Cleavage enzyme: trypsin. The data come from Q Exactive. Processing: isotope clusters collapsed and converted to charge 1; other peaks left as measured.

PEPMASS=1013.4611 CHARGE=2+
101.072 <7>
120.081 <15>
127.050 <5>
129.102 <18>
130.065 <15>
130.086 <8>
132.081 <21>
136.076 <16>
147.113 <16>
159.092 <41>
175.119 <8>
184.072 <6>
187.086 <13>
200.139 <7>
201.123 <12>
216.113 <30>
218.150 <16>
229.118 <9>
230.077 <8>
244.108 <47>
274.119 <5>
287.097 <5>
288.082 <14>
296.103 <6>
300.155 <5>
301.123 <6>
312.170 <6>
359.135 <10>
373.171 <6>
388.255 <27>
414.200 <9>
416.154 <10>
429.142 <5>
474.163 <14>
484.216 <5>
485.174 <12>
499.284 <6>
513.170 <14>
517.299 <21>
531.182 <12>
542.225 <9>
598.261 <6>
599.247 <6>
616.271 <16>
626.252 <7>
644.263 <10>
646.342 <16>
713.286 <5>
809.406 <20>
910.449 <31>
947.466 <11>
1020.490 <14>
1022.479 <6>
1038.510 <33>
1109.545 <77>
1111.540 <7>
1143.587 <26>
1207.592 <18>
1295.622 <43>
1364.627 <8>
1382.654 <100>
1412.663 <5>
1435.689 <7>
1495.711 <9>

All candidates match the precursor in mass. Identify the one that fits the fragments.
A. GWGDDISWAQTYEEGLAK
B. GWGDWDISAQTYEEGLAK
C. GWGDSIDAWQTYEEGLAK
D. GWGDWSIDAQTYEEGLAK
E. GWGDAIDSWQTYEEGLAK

The peptide is GWGDDISWAQTYEEGLAK (A).

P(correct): 99%
Identified fragments:
- immonium Q, 101.072
- y1-H2O+, 129.102
- y1-NH3+, 130.086
- immonium Y, 136.076
- y1+, 147.113
- immonium W, 159.092
- y2-H2O+, 200.139
- y2-NH3+, 201.123
- a2+, 216.113
- y2+, 218.150
- DI internal, 229.118
- b2+, 244.108
- SW internal, 274.119
- GDD internal, 288.082
- EGL internal, 300.155
- WGD internal, 359.135
- y4+, 388.255
- b4+, 416.154
- WGDD internal, 474.163
- y5-H2O+, 499.284
- b5-H2O+, 513.170
- y5+, 517.299
- b5+, 531.182
- a6+, 616.271
- b6-H2O+, 626.252
- b6+, 644.263
- y6+, 646.342
- b7-H2O+, 713.286
- y7+, 809.406
- y8+, 910.449
- y9-H2O+, 1020.490
- y9+, 1038.510
- y10+, 1109.545
- y11+, 1295.622
- y12-H2O+, 1364.627
- y12+, 1382.654